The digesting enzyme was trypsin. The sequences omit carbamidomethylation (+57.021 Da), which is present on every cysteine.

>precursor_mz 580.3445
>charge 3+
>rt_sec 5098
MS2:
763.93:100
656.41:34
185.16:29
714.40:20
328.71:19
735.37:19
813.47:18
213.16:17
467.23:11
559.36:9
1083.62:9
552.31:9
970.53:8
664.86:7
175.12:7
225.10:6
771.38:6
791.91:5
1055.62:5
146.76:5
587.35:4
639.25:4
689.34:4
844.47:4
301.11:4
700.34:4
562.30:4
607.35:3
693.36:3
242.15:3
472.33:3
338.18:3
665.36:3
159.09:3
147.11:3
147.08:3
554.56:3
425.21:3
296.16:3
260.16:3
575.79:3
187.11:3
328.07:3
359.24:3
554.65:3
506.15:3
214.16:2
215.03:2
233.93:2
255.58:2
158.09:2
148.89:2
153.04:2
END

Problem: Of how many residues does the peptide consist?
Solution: Peptide length = 16 residues.

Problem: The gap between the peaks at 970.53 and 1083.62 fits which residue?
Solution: The step is 113.09; leucine or isoleucine (L/I) has residue mass 113.08 and matches it.

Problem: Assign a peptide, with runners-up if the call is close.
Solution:
1. IVVVDRNSSLPSLIAR (99%)

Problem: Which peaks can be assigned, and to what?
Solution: 175.12 (y1); 359.24 (y3); 472.33 (y4); 559.36 (y5); 656.41 (y6); 328.71 (y6++); 607.35 (y11++); 664.86 (y12++); 714.40 (y13++); 763.93 (y14++); 813.47 (y15++); 213.16 (b2); 970.53 (b9); 1083.62 (b10); 158.09 (y1-NH3); 185.16 (a2); 1055.62 (a10)